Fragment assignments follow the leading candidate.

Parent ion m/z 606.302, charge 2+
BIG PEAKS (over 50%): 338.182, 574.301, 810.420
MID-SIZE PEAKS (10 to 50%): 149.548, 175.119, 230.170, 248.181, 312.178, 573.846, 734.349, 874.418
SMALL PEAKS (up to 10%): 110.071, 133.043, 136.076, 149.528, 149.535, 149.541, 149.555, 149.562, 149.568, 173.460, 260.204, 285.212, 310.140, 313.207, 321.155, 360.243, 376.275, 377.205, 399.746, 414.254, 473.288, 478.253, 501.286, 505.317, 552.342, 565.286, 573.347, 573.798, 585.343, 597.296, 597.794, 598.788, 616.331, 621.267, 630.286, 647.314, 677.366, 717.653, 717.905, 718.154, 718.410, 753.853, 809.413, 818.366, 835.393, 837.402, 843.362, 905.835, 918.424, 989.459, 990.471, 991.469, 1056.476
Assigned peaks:
338.182 y2
574.301 p-CH4SO++
810.420 b6-CH4SO
874.418 b6
734.349 y6
230.170 tag ion
175.119 y1
501.286 b3-CH4SO
565.286 b3
835.393 y7
321.155 y2-NH3
377.205 b1
136.076 immonium Y
647.314 y5
310.140 PPD internal
818.366 y7-NH3
630.286 y5-NH3
478.253 b2
597.296 p-H2O++
414.254 b2-CH4SO
Likeliest peptide: (+229.16)-M(+15.99)TSPPDYR
Match confidence: 0.99
Formula: C49[13C]4H83N12[15N]O17S
Calculated mass: 1210.5855 Da
Backbone bonds with an ion: 5 of 7
Protein's organism: Homo sapiens

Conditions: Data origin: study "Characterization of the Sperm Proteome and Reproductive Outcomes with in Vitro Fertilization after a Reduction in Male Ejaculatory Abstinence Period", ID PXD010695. Origin (species): Homo sapiens. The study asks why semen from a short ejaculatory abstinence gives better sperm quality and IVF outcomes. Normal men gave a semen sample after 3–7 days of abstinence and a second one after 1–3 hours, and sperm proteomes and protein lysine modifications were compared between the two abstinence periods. Experimental condition: material: sperm from semen; clinical group: normal. The protease here was trypsin. Fragmentation was carried out by HCD, with Orbitrap Fusion as the instrument.